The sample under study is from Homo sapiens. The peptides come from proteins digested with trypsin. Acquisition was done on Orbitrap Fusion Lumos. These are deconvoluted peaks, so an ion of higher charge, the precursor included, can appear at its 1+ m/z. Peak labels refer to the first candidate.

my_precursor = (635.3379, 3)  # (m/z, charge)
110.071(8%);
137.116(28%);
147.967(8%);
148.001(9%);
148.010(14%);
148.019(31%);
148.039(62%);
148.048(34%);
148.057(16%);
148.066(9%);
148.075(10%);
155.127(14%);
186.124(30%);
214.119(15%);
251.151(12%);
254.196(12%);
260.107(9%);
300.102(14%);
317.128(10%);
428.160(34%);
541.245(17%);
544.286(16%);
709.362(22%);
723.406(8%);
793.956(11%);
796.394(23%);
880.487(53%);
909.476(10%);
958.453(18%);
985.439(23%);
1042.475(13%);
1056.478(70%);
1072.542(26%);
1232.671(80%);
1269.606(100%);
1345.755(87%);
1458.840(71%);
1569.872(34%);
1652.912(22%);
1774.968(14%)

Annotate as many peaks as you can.
137.116 y1-H2O | 155.127 y1 | 254.196 y2 | 260.107 internal MQ | 300.102 b3-H2O | 317.128 internal GMQ | 428.160 b4-H2O | 541.245 b5-H2O | 793.956 y14++ | 880.487 y8 | 1232.671 y11 | 1345.755 y12 | 1458.840 y13 | 1569.872 y14-NH3 | 1774.968 y16

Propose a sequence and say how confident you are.
EGMQLISEK[Label:13C(6)15N(2)]PETEAVVK[Label:13C(6)15N(2)]
Posterior probability: 99%

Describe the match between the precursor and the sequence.
Calculated m/z: 635.3387; error: -1.3 ppm.

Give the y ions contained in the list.
y1, y2, y8, y11, y12, y13, y14 and y16.

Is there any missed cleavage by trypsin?
Count: 0.

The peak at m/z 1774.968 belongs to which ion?
Ion y16 is the peak at m/z 1774.968: the last 16 residues (GMQLISEKPETEAVVK), charge 1+.